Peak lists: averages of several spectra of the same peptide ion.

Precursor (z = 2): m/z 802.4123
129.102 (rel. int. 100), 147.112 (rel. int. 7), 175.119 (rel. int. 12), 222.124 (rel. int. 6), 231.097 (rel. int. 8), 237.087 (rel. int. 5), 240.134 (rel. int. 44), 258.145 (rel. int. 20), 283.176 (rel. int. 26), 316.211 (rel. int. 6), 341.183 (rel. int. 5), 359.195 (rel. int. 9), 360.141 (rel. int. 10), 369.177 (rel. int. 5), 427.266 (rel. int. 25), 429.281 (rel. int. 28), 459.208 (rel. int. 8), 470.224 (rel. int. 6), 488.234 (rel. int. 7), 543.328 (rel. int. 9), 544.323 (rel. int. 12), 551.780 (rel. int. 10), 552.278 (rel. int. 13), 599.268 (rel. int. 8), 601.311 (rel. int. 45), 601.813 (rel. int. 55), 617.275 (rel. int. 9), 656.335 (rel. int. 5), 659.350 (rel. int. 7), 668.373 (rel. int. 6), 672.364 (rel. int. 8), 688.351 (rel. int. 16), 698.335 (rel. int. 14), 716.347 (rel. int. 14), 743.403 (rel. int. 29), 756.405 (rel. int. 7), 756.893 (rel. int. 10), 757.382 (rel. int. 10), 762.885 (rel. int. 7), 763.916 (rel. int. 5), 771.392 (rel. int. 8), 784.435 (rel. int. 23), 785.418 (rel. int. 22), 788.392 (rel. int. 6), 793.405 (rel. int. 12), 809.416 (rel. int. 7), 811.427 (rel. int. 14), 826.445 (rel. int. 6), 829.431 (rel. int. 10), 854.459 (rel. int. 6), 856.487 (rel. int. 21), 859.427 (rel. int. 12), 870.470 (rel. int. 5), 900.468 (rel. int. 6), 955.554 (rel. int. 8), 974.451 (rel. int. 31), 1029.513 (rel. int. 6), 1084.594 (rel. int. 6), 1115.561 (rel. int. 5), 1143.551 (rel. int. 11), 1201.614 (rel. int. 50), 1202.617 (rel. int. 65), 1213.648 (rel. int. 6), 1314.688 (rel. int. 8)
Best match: EKTEE[+31.9898]VIAENPGKK
Conf.: secure
Modifications: dioxidation on E5 | Calculated mass: 1602.8101 Da | Backbone bonds with an ion: 10 of 13
Peak assignments: 129.102 y1-H2O | 147.112 y1 | 240.134 b2-H2O | 258.145 b2 | 283.176 internal-PGK | 341.183 b3-H2O | 359.195 b3 | 429.281 y4 | 470.224 b4-H2O | 488.234 b4 | 543.328 y5 | 672.364 y6 | 743.403 y7 | 793.405 precursor-H2O++ | 856.487 y8 | 955.554 y9

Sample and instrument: The sample is from Escherichia coli. Method used for fragmentation: HCD.